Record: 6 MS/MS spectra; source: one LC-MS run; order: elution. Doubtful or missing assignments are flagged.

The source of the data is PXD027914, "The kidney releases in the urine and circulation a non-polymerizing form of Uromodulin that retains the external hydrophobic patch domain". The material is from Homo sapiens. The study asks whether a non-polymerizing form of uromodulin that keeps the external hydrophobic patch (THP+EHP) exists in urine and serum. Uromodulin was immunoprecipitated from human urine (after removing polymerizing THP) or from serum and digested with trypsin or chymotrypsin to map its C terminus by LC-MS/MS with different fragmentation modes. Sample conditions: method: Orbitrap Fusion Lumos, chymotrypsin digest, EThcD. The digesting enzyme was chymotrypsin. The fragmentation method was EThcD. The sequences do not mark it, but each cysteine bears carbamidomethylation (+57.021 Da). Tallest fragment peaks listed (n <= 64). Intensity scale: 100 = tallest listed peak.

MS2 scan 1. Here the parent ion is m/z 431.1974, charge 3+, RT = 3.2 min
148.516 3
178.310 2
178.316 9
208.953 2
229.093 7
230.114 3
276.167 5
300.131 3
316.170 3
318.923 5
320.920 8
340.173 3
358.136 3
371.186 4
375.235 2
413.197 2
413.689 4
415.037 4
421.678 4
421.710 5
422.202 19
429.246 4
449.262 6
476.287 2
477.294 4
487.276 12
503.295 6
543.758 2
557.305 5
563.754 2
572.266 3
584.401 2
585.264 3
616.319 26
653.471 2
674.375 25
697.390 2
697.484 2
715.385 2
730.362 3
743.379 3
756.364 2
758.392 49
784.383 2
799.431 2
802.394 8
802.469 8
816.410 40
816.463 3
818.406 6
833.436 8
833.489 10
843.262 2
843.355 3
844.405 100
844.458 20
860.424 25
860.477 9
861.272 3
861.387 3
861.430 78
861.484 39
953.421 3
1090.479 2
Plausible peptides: not identified

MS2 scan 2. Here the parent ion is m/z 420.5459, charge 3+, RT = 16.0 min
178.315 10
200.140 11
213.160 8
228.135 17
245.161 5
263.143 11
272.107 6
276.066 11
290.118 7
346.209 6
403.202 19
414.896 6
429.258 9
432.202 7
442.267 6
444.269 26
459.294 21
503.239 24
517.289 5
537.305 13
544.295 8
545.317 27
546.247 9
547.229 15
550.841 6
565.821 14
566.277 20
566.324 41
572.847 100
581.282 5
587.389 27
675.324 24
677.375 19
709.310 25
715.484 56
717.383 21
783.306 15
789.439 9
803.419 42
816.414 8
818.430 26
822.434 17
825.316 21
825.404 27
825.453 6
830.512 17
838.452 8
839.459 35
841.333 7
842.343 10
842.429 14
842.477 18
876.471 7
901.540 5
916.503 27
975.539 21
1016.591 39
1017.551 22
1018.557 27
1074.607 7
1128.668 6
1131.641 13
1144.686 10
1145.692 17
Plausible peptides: unknown

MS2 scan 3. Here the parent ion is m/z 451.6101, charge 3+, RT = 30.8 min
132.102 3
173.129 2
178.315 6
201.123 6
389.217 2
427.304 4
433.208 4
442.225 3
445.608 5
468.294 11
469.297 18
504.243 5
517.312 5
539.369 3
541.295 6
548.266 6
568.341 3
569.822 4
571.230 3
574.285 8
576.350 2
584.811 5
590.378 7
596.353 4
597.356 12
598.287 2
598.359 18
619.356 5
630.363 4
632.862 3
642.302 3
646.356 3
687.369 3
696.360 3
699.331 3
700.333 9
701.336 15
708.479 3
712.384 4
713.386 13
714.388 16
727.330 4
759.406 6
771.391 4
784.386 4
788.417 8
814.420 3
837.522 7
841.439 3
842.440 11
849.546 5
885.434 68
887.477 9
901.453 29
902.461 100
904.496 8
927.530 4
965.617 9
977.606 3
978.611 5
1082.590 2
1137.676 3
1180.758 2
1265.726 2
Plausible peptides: unknown

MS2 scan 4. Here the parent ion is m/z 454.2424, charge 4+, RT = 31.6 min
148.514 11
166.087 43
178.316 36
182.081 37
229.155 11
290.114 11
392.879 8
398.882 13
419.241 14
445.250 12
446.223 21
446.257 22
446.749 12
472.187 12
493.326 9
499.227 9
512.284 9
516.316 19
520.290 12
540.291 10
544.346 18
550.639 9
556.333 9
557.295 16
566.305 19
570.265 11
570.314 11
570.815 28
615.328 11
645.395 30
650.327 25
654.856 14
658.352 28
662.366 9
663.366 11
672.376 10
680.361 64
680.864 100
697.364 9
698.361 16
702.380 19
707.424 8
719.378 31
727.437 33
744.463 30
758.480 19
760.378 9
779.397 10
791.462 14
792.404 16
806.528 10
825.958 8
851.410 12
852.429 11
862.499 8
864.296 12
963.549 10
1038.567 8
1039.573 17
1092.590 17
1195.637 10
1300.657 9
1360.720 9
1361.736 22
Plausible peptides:
1. QIEKEGAIHREELVY	0.90
Formula: C80H128N22O26 | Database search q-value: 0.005
Identified fragments:
182.08,y1
792.40,z6
557.30,z9++
650.33,z11++
516.32,c4
702.38,c6
512.28,c9++
654.86,c11++
719.38,c12++
550.64,c14+++
1300.66,z11+H

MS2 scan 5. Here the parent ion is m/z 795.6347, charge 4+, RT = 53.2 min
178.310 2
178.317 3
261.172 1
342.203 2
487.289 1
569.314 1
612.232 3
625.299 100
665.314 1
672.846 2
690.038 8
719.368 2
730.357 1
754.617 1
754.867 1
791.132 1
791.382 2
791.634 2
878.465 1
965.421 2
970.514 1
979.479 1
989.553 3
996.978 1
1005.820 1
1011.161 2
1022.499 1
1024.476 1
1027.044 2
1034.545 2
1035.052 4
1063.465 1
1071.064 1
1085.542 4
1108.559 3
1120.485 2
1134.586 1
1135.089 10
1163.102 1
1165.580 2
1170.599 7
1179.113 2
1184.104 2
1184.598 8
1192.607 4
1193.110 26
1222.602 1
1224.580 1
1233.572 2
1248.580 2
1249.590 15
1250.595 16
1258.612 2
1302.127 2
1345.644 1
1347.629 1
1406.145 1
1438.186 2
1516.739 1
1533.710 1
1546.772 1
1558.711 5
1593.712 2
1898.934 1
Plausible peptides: unassigned

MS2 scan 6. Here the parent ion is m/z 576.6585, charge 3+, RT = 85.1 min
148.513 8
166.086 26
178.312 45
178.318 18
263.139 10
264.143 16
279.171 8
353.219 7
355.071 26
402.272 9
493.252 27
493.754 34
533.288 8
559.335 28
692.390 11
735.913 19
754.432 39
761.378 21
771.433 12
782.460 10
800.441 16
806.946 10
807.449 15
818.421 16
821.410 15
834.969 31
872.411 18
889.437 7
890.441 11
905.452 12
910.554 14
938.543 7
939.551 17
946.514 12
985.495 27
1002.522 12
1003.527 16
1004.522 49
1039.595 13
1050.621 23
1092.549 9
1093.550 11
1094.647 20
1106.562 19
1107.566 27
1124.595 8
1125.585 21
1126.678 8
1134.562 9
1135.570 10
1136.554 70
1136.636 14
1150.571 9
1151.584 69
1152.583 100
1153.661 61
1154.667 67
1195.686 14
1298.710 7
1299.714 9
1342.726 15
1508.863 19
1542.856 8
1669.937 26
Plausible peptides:
1. VSRVCAVRQKIPDSL	0.30
2. another sequence or form	0.70
Identified fragments:
800.44,y7
1126.68,y10
771.43,y13++
1039.60,z9
806.95,z14++
807.45,c14++
938.54,y8-H2O